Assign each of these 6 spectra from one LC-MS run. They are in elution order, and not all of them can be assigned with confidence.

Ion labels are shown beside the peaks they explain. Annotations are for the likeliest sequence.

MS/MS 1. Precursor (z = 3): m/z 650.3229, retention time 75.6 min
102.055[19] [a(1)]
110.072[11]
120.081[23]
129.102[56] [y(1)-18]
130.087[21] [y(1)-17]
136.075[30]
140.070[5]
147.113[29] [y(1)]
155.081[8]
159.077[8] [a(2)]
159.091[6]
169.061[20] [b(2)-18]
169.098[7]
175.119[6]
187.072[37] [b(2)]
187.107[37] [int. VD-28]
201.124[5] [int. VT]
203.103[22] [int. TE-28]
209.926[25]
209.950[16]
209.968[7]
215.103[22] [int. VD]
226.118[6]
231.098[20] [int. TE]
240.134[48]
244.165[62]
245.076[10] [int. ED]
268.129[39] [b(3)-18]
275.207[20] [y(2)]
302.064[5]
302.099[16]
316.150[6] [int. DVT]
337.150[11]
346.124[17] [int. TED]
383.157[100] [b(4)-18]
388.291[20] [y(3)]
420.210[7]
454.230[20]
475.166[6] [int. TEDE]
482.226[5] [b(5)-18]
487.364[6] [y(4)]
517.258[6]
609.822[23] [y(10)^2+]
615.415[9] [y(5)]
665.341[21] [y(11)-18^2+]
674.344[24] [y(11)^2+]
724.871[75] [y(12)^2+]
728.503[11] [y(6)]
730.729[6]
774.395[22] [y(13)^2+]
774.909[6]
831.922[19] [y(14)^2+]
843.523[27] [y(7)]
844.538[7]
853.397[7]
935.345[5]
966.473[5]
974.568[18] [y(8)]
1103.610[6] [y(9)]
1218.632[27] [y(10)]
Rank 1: EGVDVTEDEMDIQVLKK at M+1
Estimated confidence: 0.99
PTMs: none | Precursor neutral mass: 1947.947 Da (M+1 peak)

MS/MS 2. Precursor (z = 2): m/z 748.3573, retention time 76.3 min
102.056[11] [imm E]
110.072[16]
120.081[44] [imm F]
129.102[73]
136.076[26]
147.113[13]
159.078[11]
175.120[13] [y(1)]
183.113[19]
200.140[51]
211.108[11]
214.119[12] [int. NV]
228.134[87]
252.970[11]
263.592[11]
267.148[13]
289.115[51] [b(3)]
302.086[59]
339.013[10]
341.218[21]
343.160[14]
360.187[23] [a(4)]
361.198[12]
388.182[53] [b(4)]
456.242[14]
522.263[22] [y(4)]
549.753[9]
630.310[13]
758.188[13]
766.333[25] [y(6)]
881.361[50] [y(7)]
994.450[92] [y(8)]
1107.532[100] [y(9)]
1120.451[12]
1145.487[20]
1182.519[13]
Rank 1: SSNVLLDEDFEAR at M+1
Estimated confidence: 0.99
PTMs: none | Precursor neutral mass: 1494.700 Da (M+1 peak)

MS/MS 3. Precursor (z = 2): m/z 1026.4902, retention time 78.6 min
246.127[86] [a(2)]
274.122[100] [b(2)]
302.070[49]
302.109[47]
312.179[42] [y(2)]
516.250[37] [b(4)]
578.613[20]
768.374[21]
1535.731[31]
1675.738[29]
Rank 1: C(cam)ILEPAEGGVYYLSADHR at M+2
Estimated confidence: 0.60
Precursor neutral mass: 2050.966 Da (M+2 peak)

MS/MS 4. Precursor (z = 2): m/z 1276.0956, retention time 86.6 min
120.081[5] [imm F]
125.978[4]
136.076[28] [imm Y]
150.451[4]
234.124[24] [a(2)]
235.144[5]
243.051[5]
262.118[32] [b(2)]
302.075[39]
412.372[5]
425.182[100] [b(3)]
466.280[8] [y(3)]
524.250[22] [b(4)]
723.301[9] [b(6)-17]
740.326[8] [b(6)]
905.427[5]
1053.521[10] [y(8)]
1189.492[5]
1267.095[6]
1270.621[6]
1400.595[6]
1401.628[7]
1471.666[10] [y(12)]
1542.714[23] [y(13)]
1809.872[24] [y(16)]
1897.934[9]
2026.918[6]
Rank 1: NFYVESPAVAAMTDTEVEEYRK at M+2
Estimated confidence: 0.90
PTMs: none | Taxon: Arabidopsis thaliana | Precursor neutral mass: 2550.177 Da (M+2 peak)

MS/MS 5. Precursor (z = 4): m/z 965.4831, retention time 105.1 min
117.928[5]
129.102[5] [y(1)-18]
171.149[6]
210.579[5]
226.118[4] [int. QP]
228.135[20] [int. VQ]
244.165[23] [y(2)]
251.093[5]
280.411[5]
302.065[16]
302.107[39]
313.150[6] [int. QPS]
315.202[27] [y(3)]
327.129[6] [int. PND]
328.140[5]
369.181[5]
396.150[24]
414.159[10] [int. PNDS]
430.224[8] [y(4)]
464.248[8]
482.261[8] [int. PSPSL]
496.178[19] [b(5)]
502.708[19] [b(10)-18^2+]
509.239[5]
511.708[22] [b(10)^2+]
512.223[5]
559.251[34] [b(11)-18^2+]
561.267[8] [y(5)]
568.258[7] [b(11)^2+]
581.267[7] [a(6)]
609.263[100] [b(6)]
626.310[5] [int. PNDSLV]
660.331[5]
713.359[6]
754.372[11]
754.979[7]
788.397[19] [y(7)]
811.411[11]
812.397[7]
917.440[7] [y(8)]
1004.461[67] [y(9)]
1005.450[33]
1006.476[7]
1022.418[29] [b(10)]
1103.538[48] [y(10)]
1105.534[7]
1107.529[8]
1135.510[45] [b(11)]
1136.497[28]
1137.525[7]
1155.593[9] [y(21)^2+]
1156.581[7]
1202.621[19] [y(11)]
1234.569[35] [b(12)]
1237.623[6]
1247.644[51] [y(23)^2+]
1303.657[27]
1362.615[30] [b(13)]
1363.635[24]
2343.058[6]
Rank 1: HADGDIPNDSLVQPSPSLPDKEIEVVVSENLMDAPK at M+3
Estimated confidence: 0.90
PTMs: none | Precursor neutral mass: 3857.903 Da (M+3 peak)

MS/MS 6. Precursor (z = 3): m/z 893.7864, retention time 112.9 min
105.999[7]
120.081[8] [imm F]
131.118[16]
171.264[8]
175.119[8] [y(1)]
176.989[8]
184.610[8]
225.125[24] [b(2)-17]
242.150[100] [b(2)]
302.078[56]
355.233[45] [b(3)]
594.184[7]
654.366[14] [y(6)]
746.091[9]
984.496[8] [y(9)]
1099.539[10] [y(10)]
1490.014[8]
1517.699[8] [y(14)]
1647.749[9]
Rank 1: LQILSTDFIEGDFVDAC(cam)VGLTHAR at M+2
Estimated confidence: 0.90
PTMs: carbamidomethylation on C17 | Precursor neutral mass: 2678.337 Da (M+2 peak)

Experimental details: Organism(s): Arabidopsis thaliana. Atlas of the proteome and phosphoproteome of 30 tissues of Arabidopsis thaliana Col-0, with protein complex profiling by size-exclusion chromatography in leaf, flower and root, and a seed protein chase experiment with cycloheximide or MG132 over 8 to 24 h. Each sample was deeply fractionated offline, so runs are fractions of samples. Sample details: strain: Columbia-0; genotype: wild type. The peptides come from proteins digested with trypsin. Data were collected with HCD fragmentation on Q Exactive HF.